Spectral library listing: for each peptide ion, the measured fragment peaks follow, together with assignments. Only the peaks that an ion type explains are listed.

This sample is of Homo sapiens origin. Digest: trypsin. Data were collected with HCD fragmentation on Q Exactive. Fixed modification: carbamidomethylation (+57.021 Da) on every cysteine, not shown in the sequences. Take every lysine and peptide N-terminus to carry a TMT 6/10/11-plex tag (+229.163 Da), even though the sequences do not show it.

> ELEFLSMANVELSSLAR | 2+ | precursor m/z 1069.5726
m=175.119 i=35.0 y1
m=230.171 i=52.4 intact tag
m=331.219 i=41.2 a1
m=359.214 i=95.6 b1
m=444.303 i=17.5 a2
m=446.274 i=7.3 y4
m=472.298 i=42.8 b2
m=533.306 i=9.5 y5
m=573.346 i=21.2 a3
m=601.341 i=100.0 b3
m=646.390 i=29.7 y6
m=720.415 i=17.6 a4
m=748.410 i=61.4 b4
m=775.434 i=7.5 y7
m=861.494 i=36.8 b5
m=874.500 i=7.4 y8
m=930.516 i=16.7 b6-H2O
m=948.526 i=32.5 b6
m=988.548 i=10.3 y9
m=1059.582 i=18.8 y10
m=1079.567 i=9.9 b7
m=1150.606 i=12.4 b8
m=1190.623 i=17.0 y11
m=1264.646 i=15.5 b9
m=1277.654 i=44.0 y12
m=1363.713 i=7.2 b10
m=1390.740 i=25.0 y13
m=1537.808 i=26.1 y14
m=1538.811 i=28.6 y14 M+1
m=1666.850 i=17.8 y15
Est. probability: 99%

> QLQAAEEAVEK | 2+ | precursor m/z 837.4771
m=230.170 i=100.0 intact tag
m=330.233 i=23.4 a1
m=358.228 i=63.8 b1
m=376.275 i=35.9 y1
m=443.317 i=7.9 a2
m=471.312 i=26.7 b2
m=505.318 i=20.2 y2
m=599.371 i=38.4 b3
m=604.387 i=14.7 y3
m=670.409 i=17.2 b4
m=675.422 i=14.3 y4
m=741.444 i=16.7 b5
m=804.468 i=12.2 y5
m=828.965 i=9.3 parent-NH3++
m=870.487 i=10.3 b6
m=933.504 i=8.1 y6
m=999.531 i=16.5 b7
m=1004.544 i=13.9 y7
m=1070.567 i=15.2 b8
m=1075.584 i=15.7 y8
m=1169.625 i=7.6 b9
m=1316.721 i=11.8 y10
Est. probability: 99%